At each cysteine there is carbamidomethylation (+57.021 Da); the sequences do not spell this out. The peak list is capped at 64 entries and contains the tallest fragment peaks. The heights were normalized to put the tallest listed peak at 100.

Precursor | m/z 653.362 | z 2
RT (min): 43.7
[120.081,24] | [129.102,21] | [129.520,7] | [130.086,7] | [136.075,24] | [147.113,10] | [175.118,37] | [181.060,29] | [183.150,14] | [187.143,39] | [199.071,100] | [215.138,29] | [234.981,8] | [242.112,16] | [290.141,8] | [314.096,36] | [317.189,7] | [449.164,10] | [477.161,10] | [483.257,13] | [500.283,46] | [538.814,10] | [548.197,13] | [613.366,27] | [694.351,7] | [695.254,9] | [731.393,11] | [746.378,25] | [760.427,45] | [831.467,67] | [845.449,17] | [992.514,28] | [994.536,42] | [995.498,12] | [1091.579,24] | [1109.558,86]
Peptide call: TIVFVNSIDAAR (near certain)
Monoisotopic mass: 1304.7089 Da
Matched intensity: 25%
Bond coverage: 6 of 11
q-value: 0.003
Source protein: ATP-dependent RNA helicase (CELE_F55F8.2, P91340)
Protein's organism: Caenorhabditis elegans
Precursor neutral mass: 1304.709 Da
Order not shown by the fragments: T1-I2, N6-D9
Assigned peaks: 120.081 (imm(F)) | 175.118 (y(1)+) | 187.143 (a(2)+) | 215.138 (b(2)+) | 317.189 (y(3)+) | 746.378 (y(7)+) | 845.449 (y(8)+) | 992.514 (y(9)+) | 1091.579 (y(10)+)

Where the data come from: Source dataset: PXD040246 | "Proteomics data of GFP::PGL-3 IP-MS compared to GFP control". The origin of the sample is Caenorhabditis elegans. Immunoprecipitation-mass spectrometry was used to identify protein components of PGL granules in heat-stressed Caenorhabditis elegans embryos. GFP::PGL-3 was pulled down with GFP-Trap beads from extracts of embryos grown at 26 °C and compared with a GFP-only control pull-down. Sample conditions: material: embryos; treatment: heat stress (26 °C); extract: GFP-Trap immunoprecipitation. Digest: trypsin. Fragmentation was carried out by HCD, with Orbitrap Exploris 480 as the instrument.